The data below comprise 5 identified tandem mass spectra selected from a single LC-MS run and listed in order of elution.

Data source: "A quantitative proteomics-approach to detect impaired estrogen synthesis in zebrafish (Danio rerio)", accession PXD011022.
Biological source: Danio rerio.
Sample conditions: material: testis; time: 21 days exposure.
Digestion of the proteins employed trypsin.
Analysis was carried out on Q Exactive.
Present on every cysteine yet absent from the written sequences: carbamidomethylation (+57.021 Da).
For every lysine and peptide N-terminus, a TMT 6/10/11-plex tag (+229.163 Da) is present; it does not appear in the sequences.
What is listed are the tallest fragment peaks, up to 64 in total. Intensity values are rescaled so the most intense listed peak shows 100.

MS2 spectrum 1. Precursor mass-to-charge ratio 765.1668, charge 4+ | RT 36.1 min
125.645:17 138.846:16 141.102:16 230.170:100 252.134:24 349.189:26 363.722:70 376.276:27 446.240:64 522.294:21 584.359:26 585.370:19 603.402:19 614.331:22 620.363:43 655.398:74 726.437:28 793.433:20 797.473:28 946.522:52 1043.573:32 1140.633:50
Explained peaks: cleaved tag 230.170, int PPG 252.134, int PPPG 349.189, y1 376.276, int PPPPG 446.240, y7++ 522.294, b4 584.359, y3 603.402, b5 655.398, b6 726.437, y13++ 793.433, b7 797.473, y6 946.522, y7 1043.573, y8 1140.633
Interpretation: TGPVAAAAGGGAPAPPPPGPPPPPMDLNK (confidence 90%)
Error: -4.6 ppm
Share of listed intensity explained: 75%
Bonds covered: 10 of 28
From protein: Adenylyl cyclase-associated protein (cap1, Q6YBS2)
Residues: 207-235
Species: Danio rerio
Neutral mass: 3056.638 Da

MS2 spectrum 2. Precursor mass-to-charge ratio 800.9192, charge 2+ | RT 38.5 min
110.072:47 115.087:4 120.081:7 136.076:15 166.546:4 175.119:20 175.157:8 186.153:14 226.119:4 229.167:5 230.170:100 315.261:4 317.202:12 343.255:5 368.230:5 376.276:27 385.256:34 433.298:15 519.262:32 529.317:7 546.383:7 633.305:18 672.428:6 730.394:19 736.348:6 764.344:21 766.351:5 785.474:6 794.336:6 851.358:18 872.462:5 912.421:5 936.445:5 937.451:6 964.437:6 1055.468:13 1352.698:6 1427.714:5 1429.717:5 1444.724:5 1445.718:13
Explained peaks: imm F 120.081, cleaved tag 230.170, b1 317.202, y1 376.276, y2 433.298, b3 519.262, y3 546.383, b4 633.305, b7 1055.468
Interpretation: SSDNM(+15.99)FQIGK (confidence 99%)
Error: -5.9 ppm
Share of listed intensity explained: 42%
Bonds covered: 6 of 9
From protein: SUB1 regulator of transcription b isoform X1 (sub1b, A0AC58JID0)
Residues: 87-96
Species: Danio rerio
Neutral mass: 1599.824 Da

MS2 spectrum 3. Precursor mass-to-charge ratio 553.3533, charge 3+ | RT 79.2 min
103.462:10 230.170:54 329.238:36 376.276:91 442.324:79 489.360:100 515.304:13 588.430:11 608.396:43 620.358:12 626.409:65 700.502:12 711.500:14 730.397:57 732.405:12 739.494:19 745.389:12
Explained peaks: cleaved tag 230.170, b1 329.238, y1 376.276, b2 442.324, y2 489.360, y3 588.430, b4-H2O 608.396, b4 626.409, a5 711.500, b5 739.494
Interpretation: VLPSITTEVLK (confidence 99%)
Error: -3.1 ppm
Share of listed intensity explained: 80%
Bonds covered: 7 of 10
From protein: Prohibitin 1 isoform X1 (phb, A0AC58IDC6)
Residues: 117-127
Species: Danio rerio
Neutral mass: 1657.038 Da

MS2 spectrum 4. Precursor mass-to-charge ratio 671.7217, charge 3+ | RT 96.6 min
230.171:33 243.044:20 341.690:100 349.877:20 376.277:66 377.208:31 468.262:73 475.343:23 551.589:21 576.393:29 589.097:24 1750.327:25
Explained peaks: cleaved tag 230.171, b4++ 341.690, y1 376.277, b5++ 377.208, y2 475.343, y3 576.393
Interpretation: SLHDALCVLAQTVK (confidence 90%)
Error: -3.1 ppm
Share of listed intensity explained: 61%
Bonds covered: 5 of 13
From protein: T-complex protein 1 subunit beta (cct2, Q6PBW6)
Residues: 389-402
Species: Danio rerio
Neutral mass: 2012.143 Da

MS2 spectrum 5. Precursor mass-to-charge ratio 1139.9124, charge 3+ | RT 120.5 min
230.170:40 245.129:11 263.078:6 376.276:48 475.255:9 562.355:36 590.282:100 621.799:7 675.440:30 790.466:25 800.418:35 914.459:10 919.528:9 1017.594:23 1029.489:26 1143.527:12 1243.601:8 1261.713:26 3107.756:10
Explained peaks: cleaved tag 230.170, int PF 245.129, y1 376.276, b2 475.255, y2 562.355, b3 590.282, y3 675.440, y4 790.466, b5 800.418, b6 914.459, y6 1017.594, b7 1029.489, b8 1143.527, y8 1261.713
Interpretation: NMDPLNDNVTALLNNSSNPFVQDLWK (confidence 90%)
Error: -8.4 ppm
Share of listed intensity explained: 91%
Bonds covered: 12 of 25
From protein: Myosin-11a isoform X1 (myh11a, A0A8M9QFE6)
Residues: 602-627
Species: Danio rerio
Neutral mass: 3416.715 Da